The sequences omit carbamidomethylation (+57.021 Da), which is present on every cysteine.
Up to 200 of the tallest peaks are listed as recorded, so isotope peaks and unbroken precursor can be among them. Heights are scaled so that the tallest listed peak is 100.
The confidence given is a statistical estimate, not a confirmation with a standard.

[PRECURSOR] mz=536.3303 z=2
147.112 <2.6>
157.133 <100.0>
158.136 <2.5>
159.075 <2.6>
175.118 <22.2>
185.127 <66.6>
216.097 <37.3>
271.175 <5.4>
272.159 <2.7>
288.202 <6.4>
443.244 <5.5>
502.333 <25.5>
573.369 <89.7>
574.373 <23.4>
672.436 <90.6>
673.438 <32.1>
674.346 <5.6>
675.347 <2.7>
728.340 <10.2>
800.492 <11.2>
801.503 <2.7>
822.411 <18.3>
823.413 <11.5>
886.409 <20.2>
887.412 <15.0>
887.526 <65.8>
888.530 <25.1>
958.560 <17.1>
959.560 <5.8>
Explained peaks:
y1	175.118
y2	288.202
y4	502.333
y5	573.369
y6	672.436
y7	800.492
y8	887.526
y9	958.560
b2	185.127
b3	272.159
y2-NH3	271.175
a2	157.133
AS internal	159.075
SQ internal	216.097
a2 13C	158.136
y5 13C	574.373
y6 13C	673.438
y8 13C	888.530
y9 13C	959.560
Candidate: LASQVATLLR
Certainty: firm
Alternatives: none found
Modifications: none
Calculated monoisotopic mass: 1070.6448 Da
Intensity explained: 87%
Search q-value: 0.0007
Precursor neutral mass: 1070.646 Da
Residues the ladder does not order: T7-L8

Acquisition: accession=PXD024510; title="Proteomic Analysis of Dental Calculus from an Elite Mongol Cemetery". Sample details: organism: Homo sapiens; material: dental calculus (archaeological); extract: SP3 protein extraction, trypsin digest. The enzyme used for digestion was trypsin. The data come from Q Exactive.